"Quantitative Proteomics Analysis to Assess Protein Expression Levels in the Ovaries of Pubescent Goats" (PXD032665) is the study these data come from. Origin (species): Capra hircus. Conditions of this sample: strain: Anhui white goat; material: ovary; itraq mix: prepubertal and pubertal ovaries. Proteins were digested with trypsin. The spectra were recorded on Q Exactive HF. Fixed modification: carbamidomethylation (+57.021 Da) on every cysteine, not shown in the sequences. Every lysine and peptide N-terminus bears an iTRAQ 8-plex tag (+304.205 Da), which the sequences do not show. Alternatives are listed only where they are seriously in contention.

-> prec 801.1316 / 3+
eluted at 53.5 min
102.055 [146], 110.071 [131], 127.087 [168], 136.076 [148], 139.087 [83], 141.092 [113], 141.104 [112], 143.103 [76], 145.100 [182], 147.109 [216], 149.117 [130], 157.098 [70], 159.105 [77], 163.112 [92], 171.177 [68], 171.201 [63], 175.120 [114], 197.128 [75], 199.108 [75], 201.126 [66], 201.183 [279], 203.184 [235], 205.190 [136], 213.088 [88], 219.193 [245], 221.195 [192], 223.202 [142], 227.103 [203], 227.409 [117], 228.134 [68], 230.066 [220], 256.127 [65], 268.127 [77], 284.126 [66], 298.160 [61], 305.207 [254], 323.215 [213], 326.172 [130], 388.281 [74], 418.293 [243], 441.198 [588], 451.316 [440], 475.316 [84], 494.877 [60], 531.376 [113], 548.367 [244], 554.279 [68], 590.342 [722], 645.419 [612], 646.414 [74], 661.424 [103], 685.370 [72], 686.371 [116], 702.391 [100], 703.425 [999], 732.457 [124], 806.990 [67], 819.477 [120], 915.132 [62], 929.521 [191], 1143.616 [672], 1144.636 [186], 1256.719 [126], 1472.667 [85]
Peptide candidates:
1. GLDIPEVDLVVQSSPPK, almost certain, 99%
Mods: only the fixed ones
Error: +0.2 ppm
Intensity explained: 50%
Bonds covered: 10 of 16
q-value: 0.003
Order not fixed by the main ion series: G1-L2, P5-E6, V7-D8, L9-Q12
Interpreted peaks: b4+ = 703.425 | b3+ = 590.342 | b8+ = 1143.616 | y3+ = 645.419 | internal PEVD = 441.198 | y1+ = 451.316 | y2+ = 548.367 | y3++ = 323.215 | internal PE = 227.103 | b6+ = 929.521 | immonium E = 102.055 | internal DIP = 326.172 | y4+ = 732.457 | y5+ = 819.477 | b2+ = 475.316 | internal PE-CO = 199.108 | internal VQ = 228.134 | internal PEVDL = 554.279